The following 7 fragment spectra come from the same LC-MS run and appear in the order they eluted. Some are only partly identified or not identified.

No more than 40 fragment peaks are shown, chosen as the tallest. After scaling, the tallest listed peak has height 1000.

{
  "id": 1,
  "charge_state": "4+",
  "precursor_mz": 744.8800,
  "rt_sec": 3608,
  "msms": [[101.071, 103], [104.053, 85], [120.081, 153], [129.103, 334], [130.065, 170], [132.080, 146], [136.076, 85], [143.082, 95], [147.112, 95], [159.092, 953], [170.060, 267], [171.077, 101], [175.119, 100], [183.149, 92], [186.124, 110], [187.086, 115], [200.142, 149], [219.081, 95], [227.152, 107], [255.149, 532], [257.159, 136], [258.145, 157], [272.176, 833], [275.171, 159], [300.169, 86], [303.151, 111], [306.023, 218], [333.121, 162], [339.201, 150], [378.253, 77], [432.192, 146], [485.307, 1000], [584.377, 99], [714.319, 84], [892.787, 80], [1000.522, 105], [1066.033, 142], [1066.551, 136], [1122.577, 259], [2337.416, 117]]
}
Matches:
1. WLSMNVLMLDEKRVM[+15.9949]VDANEVPIQK at M+2 (0.45)
2. WLSMN[+0.9840]VLMLDEKRVM[+15.9949]VDANEVPIQK at M+1 (0.40)
Deamidation and a 13C precursor both add about 1 Da.
Source protein: Glycine amidinotransferase, mitochondrial (GATM, P50440)
Protein positions: 357-381
Taxon: Homo sapiens
Neutral mass: 2975.491 Da (M+2 peak)
Peaks accounted for (first sequence): 147.112 = y1 | 275.171 = y2 | 485.307 = y4 | 584.377 = y5 | 1000.522 = y17 2+ | 1066.033 = y18 2+ | 1122.577 = y19 2+ | 300.169 = b2 | 129.103 = y1-H2O | 257.159 = y2-H2O | 258.145 = y2-NH3 | 714.319 = b6-NH3 | 272.176 = a2 | 219.081 = int. SM | 333.121 = int. SMN | 339.201 = int. PIQ | 432.192 = int. SMNV | 101.071 = imm. Q | 104.053 = imm. M | 159.092 = imm. W

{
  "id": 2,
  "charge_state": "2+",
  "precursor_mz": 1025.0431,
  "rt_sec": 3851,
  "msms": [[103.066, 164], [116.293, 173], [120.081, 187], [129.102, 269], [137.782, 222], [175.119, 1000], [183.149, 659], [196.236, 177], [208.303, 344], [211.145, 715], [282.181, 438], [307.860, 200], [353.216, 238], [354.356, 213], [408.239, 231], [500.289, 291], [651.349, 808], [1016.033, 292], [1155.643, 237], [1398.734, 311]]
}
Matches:
1. [+26.0157]-LAAAFAVSRLEQDEYALR (0.40)
Neutral mass: 2048.072 Da
Peaks accounted for: 175.119 = y1 | 651.349 = y5 | 211.145 = b2 | 282.181 = b3 | 353.216 = b4 | 500.289 = b5 | 1155.643 = b11 | 1398.734 = b13 | 183.149 = a2 | 1016.033 = precursor-H2O 2+ | 120.081 = imm. F

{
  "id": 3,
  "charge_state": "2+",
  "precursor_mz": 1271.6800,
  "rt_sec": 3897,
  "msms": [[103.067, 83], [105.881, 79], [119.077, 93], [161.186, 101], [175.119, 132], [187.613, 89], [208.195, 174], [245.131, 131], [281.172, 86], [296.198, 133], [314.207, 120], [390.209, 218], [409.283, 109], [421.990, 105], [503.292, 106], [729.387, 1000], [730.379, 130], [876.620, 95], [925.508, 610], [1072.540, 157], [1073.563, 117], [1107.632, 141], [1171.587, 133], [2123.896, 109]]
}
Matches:
1. LVTIMLANNETGIVM[+15.9949]PVPEISQR at M+1 (0.80)
Neutral mass: 2541.345 Da (M+1 peak)
Peaks accounted for: 175.119 = y1 | 390.209 = y3 | 503.292 = y4 | 729.387 = y6 | 925.508 = y8 | 1072.540 = y9 | 314.207 = b3 | 296.198 = b3-H2O | 409.283 = b4-H2O | 245.131 = int. IM

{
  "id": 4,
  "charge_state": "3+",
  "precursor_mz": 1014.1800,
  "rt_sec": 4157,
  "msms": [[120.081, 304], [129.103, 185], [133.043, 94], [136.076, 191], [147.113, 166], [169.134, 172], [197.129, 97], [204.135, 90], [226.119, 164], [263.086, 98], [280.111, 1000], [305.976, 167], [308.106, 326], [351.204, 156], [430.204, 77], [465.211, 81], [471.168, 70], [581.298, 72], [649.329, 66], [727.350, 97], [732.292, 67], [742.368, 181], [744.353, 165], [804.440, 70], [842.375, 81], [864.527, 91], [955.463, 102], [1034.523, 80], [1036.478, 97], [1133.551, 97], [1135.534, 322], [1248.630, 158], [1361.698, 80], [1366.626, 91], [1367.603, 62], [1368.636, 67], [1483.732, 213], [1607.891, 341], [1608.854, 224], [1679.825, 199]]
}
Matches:
1. C[+57.0215]FYNSDGDFLIVPQKGNLLIYTEFGK at M+2 (0.85)
2. C[+57.0215]FYN[+0.9840]SDGDFLIVPQKGNLLIYTEFGK at M+1 (0.05)
Deamidation and a 13C precursor both add about 1 Da.
Cleavages seen: 8 of 25
Source protein: Homogentisate 1,2-dioxygenase (HGD, Q93099)
Protein positions: 146-171
Taxon: Homo sapiens
Neutral mass: 3039.518 Da (M+2 peak)
Peaks accounted for (first sequence): 147.113 = y1 | 204.135 = y2 | 351.204 = y3 | 581.298 = y5 | 744.353 = y6 | 1607.891 = y14 | 804.440 = y14 2+ | 308.106 = b2 | 471.168 = b3 | 129.103 = y1-H2O | 133.043 = a1 | 280.111 = a2 | 169.134 = int. VP-CO | 197.129 = int. VP | 226.119 = int. PQ | 120.081 = imm. F | 136.076 = imm. Y

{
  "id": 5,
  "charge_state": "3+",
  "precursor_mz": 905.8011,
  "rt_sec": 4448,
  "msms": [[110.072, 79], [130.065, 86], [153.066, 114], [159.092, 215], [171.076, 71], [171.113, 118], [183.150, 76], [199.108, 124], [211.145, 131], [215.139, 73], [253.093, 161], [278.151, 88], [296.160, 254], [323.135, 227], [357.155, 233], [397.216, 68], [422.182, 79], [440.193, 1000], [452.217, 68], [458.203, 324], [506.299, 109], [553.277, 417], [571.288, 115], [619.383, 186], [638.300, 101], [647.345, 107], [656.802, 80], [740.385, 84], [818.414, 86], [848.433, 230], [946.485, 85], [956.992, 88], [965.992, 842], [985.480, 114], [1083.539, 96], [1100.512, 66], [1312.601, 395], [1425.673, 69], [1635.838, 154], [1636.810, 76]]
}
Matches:
1. [+42.0106]-AGWTIITPPTPIIPDDHPLWMSSK (0.90)
Cleavages seen: 12 of 23
Source protein: Glycine amidinotransferase, mitochondrial (GATM, P50440)
Protein positions: 333-356
Taxon: Homo sapiens
Neutral mass: 2714.381 Da
Peaks accounted for: 452.217 = y4 | 638.300 = y5 | 848.433 = y7 | 1100.512 = y9 | 1312.601 = y11 | 656.802 = y11 2+ | 1425.673 = y12 | 1635.838 = y14 | 818.414 = y14 2+ | 965.992 = y17 2+ | 171.076 = b2 | 357.155 = b3 | 458.203 = b4 | 571.288 = b5 | 956.992 = y17-H2O 2+ | 153.066 = b2-H2O | 440.193 = b4-H2O | 553.277 = b5-H2O | 171.113 = int. TP-CO | 183.150 = int. PI-CO | 199.108 = int. TP | 211.145 = int. PI | 215.139 = int. TI | 253.093 = int. DH | 278.151 = int. TPP-H2O | 296.160 = int. TPP | 506.299 = int. PPTPI | 619.383 = int. PPTPII | 110.072 = imm. H | 159.092 = imm. W

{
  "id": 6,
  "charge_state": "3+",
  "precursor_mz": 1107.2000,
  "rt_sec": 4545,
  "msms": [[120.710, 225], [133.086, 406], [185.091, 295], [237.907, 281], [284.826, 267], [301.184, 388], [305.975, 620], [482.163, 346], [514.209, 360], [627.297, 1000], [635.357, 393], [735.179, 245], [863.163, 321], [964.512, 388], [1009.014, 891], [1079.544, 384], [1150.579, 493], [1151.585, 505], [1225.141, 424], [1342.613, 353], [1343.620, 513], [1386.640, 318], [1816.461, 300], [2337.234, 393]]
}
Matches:
1. N[+0.9840]GTTTAC[+57.0215]YFATIHTDSSLLLADITDKFGQR at M+1 (0.50)
2. NGTTTAC[+57.0215]YFATIHTDSSLLLADITDKFGQR at M+2 (0.10)
Deamidation and a 13C precursor both add about 1 Da.
Neutral mass: 3318.578 Da (M+1 peak)
Peaks accounted for (first sequence): 635.357 = y5 | 964.512 = y8 | 1079.544 = y9 | 1150.579 = y10 | 1009.014 = y18 2+ | 1151.585 = y21 2+ | 1225.141 = y22 2+ | 1342.613 = b25 2+

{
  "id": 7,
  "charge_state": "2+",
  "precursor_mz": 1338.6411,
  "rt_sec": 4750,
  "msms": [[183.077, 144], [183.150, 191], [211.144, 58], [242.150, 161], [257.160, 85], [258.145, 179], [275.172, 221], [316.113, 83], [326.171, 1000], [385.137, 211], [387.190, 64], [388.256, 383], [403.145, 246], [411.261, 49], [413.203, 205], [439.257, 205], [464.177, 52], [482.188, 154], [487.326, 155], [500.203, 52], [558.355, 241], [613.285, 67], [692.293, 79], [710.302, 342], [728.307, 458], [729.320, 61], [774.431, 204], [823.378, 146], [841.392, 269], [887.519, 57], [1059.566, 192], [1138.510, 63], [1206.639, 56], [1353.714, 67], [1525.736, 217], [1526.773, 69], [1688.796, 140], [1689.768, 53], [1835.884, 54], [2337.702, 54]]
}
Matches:
1. [+42.0106]-ASDSPIDLFYGDFFGDISEAVIQK (0.90)
Cleavages seen: 17 of 23
Source protein: Guanine deaminase (GDA, Q9Y2T3)
Protein positions: 404-427
Taxon: Homo sapiens
Neutral mass: 2675.268 Da
Peaks accounted for: 275.172 = y2 | 388.256 = y3 | 487.326 = y4 | 558.355 = y5 | 774.431 = y7 | 887.519 = y8 | 1059.566 = y10 | 1206.639 = y11 | 1353.714 = y12 | 1525.736 = y14 | 1688.796 = y15 | 1835.884 = y16 | 316.113 = b3 | 403.145 = b4 | 500.203 = b5 | 613.285 = b6 | 728.307 = b7 | 841.392 = b8 | 257.160 = y2-H2O | 258.145 = y2-NH3 | 183.077 = b2-H2O | 385.137 = b4-H2O | 482.188 = b5-H2O | 710.302 = b7-H2O | 823.378 = b8-H2O | 183.150 = int. PI-CO | 211.144 = int. PI | 242.150 = int. IQ | 326.171 = int. PID | 387.190 = int. SEAV | 413.203 = int. DSPI | 439.257 = int. PIDL

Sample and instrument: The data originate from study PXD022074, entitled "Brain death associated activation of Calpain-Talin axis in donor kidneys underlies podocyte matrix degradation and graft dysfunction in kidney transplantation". Sample organism: Homo sapiens. Experimental condition: run type: fraction series; material: kidney cortex biopsy, pooled; fraction: gel slice 14. The proteins had been digested by trypsin. Note that the instrument was Q Exactive HF.